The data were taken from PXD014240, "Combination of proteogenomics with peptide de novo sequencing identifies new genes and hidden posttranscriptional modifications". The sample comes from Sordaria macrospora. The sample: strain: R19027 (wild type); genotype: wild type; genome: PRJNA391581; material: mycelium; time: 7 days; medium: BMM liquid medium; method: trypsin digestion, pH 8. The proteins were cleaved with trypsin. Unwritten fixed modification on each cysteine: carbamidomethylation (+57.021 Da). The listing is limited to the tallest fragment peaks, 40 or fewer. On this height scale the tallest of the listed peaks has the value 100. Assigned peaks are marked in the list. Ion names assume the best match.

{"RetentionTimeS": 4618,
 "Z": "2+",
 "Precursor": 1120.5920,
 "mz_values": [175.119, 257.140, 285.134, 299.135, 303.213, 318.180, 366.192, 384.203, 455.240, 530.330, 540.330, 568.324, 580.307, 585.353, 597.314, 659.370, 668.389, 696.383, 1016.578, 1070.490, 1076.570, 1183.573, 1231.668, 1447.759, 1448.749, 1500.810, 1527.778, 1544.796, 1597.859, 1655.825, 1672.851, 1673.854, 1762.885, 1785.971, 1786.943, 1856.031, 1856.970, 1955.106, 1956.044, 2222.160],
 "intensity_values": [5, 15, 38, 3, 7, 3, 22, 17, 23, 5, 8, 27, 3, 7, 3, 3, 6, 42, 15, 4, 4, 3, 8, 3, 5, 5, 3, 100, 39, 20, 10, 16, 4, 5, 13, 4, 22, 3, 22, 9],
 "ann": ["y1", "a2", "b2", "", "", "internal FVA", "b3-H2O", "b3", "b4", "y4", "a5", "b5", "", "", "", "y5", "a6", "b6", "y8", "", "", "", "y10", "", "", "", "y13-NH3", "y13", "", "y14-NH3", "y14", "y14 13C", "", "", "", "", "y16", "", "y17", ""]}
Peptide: HFVALQPSESQPFIEEIIR
Estimated probability: 99%
Mods: none; Molecular formula: C103H158N26O30; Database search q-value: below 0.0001; Protein's organism: Sordaria macrospora; Precursor neutral mass: 2239.169 Da